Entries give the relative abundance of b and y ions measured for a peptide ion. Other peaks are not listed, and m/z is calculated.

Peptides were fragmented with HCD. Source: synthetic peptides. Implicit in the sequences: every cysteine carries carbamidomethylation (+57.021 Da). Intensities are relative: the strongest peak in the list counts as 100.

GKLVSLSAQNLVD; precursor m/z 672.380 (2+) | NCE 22
134.045 2 y1
186.124 18 b2
233.113 61 y2
299.208 5 b3
346.197 6 y3
398.276 40 b4
442.764 1 b9(2+)
460.240 7 y4
485.308 9 b5
499.785 29 b10(2+)
556.327 100 b11(2+)
598.392 35 b6
605.861 71 b12(2+)
659.336 6 y6
685.424 9 b7
746.368 15 y7
756.461 6 b8
859.452 3 y8
884.520 8 b9
946.484 13 y9
998.563 15 b10
1045.552 1 y10
1111.647 46 b11
1158.636 1 y11
1210.715 1 b12

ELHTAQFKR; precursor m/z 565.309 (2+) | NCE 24
175.119 34 y1
380.193 44 b3
444.246 100 y7(2+)
500.788 12 y8(2+)
649.378 14 y5
750.426 46 y6
887.485 14 y7
955.500 12 b8

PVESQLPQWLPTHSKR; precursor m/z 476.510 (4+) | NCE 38
175.119 25 y1
197.128 28 b2
264.156 8 y4(2+)
280.168 2 y7(3+)
303.214 4 y2
314.680 4 y5(2+)
326.171 37 b3
363.206 37 y6(2+)
390.246 15 y3
413.203 20 b4
417.232 7 y10(3+)
419.748 6 y7(2+)
512.788 5 y8(2+)
527.305 14 y4
541.262 28 b5
576.817 2 y9(2+)
625.344 7 y10(2+)
628.353 12 y5
654.346 11 b6
725.405 100 y6
838.489 19 y7
1024.569 20 y8

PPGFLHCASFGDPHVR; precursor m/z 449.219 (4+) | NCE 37
175.119 31 y1
195.113 2 b2
206.127 53 y3(2+)
252.134 2 b3
254.653 84 y4(2+)
274.187 43 y2
325.176 5 b6(2+)
399.203 10 b4
405.192 14 b7(2+)
411.246 91 y3
414.212 1 y7(2+)
440.710 5 b8(2+)
484.226 5 b9(2+)
508.299 100 y4
512.287 16 b5
623.326 2 y5
641.791 1 y11(2+)
649.346 14 b6
680.347 8 y6
809.376 2 b7
827.416 6 y7
914.448 7 y8
967.445 1 b9
985.485 5 y9
1145.516 4 y10

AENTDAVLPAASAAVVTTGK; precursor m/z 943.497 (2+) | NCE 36
147.113 9 y1
201.087 49 b2
204.134 24 y2
305.182 33 y3
315.130 28 b3
406.230 59 y4
416.178 15 b4
505.298 65 y5
531.205 24 b5
536.803 2 y12(2+)
602.242 25 b6
604.366 34 y6
675.404 28 y7
701.310 9 b7
746.441 12 y8
814.394 3 b8
833.473 19 y9
904.510 13 y10
975.547 6 y11
1072.600 100 y12
1185.684 28 y13
1284.752 7 y14
1355.789 3 y15
1470.816 2 y16

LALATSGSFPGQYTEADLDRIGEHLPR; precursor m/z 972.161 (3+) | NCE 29
175.119 9 y1
185.128 30 b2
272.172 10 y2
298.213 25 b3
369.250 8 b4
522.315 5 y4
696.373 9 y12(2+)
977.564 6 y8
985.490 12 y17(2+)
1034.016 100 y18(2+)
1047.510 5 b20(2+)
1107.551 29 y19(2+)
1151.067 23 y20(2+)
1179.577 47 y21(2+)
1223.093 63 y22(2+)
1273.617 59 y23(2+)
1309.136 30 y24(2+)

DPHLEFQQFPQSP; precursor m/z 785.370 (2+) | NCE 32
116.071 85 y1
203.103 100 y2
213.087 5 b2
331.161 11 y3
350.146 21 b3
370.174 5 b6(2+)
428.214 94 y4
434.203 16 b7(2+)
463.230 20 b4
498.233 18 b8(2+)
571.767 11 b9(2+)
575.282 13 y5
592.273 26 b5
739.341 25 b6
867.400 32 b7
995.458 67 b8
1142.526 72 b9

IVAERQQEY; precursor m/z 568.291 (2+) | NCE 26
182.081 9 y1
213.160 40 b2
284.197 4 b3
311.124 3 y2
413.233 5 b7(2+)
413.239 5 b4
439.182 1 y3
462.215 4 y7(2+)
477.754 16 b8(2+)
511.749 3 y8(2+)
567.241 1 y4
569.341 2 b5
697.399 4 b6
723.342 5 y5
825.458 12 b7
852.385 10 y6
923.422 100 y7
954.500 10 b8
1022.490 11 y8